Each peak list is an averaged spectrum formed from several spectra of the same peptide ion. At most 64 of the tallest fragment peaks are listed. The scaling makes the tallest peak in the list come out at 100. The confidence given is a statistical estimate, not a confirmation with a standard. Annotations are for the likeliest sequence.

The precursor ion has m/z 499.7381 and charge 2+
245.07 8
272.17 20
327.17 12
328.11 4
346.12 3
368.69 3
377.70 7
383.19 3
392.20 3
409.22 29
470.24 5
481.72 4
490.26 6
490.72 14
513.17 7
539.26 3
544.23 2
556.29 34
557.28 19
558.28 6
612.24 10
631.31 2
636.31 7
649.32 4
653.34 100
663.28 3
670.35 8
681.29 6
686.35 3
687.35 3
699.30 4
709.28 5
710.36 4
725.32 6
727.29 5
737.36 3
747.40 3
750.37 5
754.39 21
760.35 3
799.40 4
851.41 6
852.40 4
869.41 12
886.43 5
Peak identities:
272.17 y2 +PR
409.22 y3 +H
556.29 y4 +F
653.34 y5 +P
327.17 y5^2
754.39 y6 +T
377.70 y6^2
869.41 y7 +D
245.07 b2 +ED
346.12 b3 +T
727.29 b6 +PFH
392.20 y3-NH3
539.26 y4-NH3
636.31 y5-NH3
737.36 y6-NH3
368.69 y6-H2O^2
328.11 b3-H2O
709.28 b6-H2O
699.30 a6
490.72 precursor-H2O^2
557.28 y4 isotope
Best match: EDTPFHPR
ID confidence: near certain
Modifications: none
Formula: C44H63N13O14
Calculated monoisotopic mass: 997.4617 Da

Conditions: Taxonomy: Zea mays. Method used for fragmentation: CID.